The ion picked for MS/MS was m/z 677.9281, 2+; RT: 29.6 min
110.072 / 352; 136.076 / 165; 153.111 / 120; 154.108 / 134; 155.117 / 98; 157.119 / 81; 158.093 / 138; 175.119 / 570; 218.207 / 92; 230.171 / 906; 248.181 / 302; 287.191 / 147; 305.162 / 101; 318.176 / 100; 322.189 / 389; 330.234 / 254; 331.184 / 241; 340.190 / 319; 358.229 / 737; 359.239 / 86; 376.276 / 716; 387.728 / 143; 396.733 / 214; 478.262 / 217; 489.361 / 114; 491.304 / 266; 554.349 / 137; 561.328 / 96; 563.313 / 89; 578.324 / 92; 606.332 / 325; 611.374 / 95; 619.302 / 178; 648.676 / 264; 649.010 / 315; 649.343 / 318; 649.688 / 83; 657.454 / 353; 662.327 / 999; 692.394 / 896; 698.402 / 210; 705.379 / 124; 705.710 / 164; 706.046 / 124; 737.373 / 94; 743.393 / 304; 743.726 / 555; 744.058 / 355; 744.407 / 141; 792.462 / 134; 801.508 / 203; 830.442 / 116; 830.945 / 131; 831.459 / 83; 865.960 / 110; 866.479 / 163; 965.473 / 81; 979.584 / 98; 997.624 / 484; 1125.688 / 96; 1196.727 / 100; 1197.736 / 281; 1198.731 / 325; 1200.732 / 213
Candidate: [TMT6plex]-GAPVGSPALK[TMT6plex]
Reliability: 99%
Elemental formula: C56[13C]8H109N13[15N]2O16; Theoretical neutral mass: 1353.8386 Da; Precursor mass error: +2.3 ppm; Backbone bonds with an ion: 7 of 9; Measured neutral mass: 1353.842 Da; Residues the ladder does not order: P3-V4, P7-A8
Peak assignments:
tag ion 230.171
b2 358.229
y1 376.276
y8 997.624
y4 657.454
a2 330.234
b6 698.402
y6 801.508
b8 866.479
b1 287.191
b4 554.349
y2 489.361
b9 979.584
b5 611.374

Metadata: Biological source: Rattus norvegicus. The sample: material: adenohypophysis; multiplexed conditions: negative control and GnRH (gonadorelin) treated. Proteins were subjected to digestion with trypsin. Spectra were recorded on Q Exactive HF using HCD fragmentation.